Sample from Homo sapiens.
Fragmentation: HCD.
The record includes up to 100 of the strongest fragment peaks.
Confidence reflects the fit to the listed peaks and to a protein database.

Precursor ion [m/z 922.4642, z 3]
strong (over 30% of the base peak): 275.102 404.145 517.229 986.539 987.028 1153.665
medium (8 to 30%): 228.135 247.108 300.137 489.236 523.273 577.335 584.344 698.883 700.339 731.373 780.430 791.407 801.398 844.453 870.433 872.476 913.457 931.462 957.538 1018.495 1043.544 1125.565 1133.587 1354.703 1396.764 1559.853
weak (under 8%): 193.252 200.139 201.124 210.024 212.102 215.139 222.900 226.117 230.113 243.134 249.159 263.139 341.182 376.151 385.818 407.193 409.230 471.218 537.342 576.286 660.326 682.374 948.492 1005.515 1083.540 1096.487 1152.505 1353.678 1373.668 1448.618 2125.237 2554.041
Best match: [Gln->pyro-Glu]-QYELYNPMALYGSVPVLLAHNPHR
Assignment confidence: 0.99
PTMs: cyclisation to pyroglutamate on the N-terminus | Molecular formula: C128H189N33O34S | Mass error: -3.2 ppm | Explained intensity: 62% | Cleavages seen: 15 of 23 | Protein match: Neutral alpha-glucosidase AB (GANAB, Q14697) | Taxon: Homo sapiens | Measured neutral mass: 2764.371 Da | Order not shown by the fragments: Q1-Y2, P7-M8, A9-L10, G12-V14, P15-V16, P22-R24
Peak labels: 212.102 int(NP), 215.139 int(EL-CO), 243.134 int(EL), 247.108 a2, 275.102 b2, 300.137 int(PMA), 341.182 int(GSVP), 376.151 a3, 404.145 b3, 407.193 int(YGSV), 409.230 y3, 489.236 a4, 517.229 b4, 523.273 y4, 576.286 int(PMALY), 577.335 y10++, 660.326 y5, 698.883 y13++, 731.373 y6, 780.430 y14++, 844.453 y7, 872.476 y16++, 957.538 y8, 986.539 y18++, 1043.544 y19++, 1153.665 y10, 1396.764 y13, 1559.853 y14